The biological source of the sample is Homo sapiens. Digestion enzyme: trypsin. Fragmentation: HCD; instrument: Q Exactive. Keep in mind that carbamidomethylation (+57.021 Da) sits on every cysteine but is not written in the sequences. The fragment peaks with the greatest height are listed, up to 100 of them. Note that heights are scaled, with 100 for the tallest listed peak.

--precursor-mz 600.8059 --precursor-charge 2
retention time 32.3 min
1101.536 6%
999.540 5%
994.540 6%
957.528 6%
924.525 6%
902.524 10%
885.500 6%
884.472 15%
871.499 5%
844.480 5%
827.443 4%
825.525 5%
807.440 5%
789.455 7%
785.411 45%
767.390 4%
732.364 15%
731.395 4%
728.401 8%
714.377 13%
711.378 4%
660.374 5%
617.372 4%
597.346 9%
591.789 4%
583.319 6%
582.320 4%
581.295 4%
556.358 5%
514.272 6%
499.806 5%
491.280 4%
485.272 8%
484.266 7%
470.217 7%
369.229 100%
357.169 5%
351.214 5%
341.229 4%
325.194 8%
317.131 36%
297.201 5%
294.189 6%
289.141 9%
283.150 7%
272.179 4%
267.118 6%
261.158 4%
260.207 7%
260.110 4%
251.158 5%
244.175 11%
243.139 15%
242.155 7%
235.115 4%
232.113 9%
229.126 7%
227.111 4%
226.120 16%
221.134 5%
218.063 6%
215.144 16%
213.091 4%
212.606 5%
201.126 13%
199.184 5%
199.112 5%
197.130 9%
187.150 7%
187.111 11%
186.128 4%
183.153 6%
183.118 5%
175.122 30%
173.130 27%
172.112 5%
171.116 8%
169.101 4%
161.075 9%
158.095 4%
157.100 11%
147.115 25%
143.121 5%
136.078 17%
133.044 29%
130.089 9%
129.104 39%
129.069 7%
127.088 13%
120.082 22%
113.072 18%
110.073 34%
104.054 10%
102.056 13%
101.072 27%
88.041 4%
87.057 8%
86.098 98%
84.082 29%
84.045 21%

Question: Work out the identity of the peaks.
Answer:
y1 +R 175.122
y2 +P 272.179
y3 +P 369.229
y4 +D 484.266
y5 +L 597.346
y7 +GM 785.411
y8 +V 884.472
y10 +GC 1101.536
b2 +VG 157.100
b3 +C 317.131
y1-17 158.095
y7-18 767.390
a2 129.104
a3 289.141
imm(L/I) 86.098
imm(D) 88.041
imm(M) 104.054
imm(C(cam)) 133.044

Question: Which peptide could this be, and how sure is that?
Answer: VGCVGMLDPPR (0.99)

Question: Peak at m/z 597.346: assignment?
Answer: The ion y5 gives the peak at m/z 597.346; it corresponds to the last 5 residues (LDPPR), charge 1+.

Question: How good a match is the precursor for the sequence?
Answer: The computed m/z is 600.7968; the error is therefore +15.1 ppm.